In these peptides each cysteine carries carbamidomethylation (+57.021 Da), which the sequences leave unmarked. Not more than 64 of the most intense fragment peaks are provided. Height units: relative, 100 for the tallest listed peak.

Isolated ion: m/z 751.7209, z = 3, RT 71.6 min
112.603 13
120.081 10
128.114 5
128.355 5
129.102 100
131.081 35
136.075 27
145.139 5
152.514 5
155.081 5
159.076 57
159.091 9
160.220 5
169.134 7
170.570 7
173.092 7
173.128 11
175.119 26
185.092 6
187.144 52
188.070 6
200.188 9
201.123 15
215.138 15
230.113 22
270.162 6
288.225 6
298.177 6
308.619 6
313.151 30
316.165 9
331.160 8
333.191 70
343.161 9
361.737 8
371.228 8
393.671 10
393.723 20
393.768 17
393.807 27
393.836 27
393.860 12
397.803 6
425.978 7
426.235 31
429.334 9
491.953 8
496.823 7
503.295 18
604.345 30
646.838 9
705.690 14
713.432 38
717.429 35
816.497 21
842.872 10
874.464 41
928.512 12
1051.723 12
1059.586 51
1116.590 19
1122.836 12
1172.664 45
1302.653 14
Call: TLGSSMLFNSVTSQSPLLTNR [90%]
Elemental formula: C96H161N27O33S
Theoretical neutral mass: 2252.1471 Da
Precursor error: -2.8 ppm
Matched intensity: 16%
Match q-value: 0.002
Observed mass: 2252.141 Da
Stretches of unproven order: T1-L2, G3-V11, T12-S13, Q14-S15, P16-L17, L18-N20
Peaks accounted for: [(175.119, "y(1)"), (503.295, "y(4)"), (713.432, "y(6)"), (928.512, "y(8)"), (1116.590, "y(10)"), (215.138, "b(2)"), (187.144, "a(2)"), (120.081, "immonium F")]
Probably co-isolated: SAATLNEVITGIKW, 2+, precursor 751.91. Ions: b(2) 159.076, b(3) 230.113, b(4) 331.160, y(2) 333.191, y(5) 604.345, y(6) 717.429, y(7) 816.497, y(9) 1059.586, y(10) 1172.664

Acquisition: Sampled organism(s): Schistosoma mansoni. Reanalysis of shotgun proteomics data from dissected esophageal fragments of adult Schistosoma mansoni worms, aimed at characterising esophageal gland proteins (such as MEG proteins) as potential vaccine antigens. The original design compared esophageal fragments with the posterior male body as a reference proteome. Digestion was done with trypsin. What were the spectra measured on? Q Exactive HF.